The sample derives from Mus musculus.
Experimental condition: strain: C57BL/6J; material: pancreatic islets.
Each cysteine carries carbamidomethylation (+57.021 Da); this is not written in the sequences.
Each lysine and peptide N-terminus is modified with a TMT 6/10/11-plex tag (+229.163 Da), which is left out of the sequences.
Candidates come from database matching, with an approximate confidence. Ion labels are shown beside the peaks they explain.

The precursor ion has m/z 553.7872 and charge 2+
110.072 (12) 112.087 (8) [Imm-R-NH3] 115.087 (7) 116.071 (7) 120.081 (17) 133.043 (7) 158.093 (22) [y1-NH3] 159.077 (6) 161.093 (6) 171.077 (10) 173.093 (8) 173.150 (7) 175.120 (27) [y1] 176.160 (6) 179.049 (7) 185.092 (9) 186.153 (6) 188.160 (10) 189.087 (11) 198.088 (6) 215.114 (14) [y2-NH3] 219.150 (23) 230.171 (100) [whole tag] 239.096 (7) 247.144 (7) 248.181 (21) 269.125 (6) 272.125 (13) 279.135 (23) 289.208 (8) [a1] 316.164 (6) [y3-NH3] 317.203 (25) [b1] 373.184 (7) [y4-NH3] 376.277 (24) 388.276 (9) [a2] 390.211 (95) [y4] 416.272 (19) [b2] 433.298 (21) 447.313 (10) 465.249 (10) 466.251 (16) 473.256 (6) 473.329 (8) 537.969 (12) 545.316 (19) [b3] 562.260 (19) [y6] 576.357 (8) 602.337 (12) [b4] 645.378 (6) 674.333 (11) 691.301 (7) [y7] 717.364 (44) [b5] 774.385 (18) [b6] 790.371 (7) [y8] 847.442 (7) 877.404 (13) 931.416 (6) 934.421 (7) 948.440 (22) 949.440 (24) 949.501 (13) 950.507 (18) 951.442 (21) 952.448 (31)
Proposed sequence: SVEGN(deam)GTGR (0.99)
Formula: C41[13C]4H76N13[15N]O18; Calculated mass: 1105.5567 Da; Error: +2.9 ppm; Share of listed intensity explained: 46%; Bond coverage: 7 of 8; Organism: Mus musculus; Neutral mass: 1105.560 Da; Stretches of unproven order: T7-G8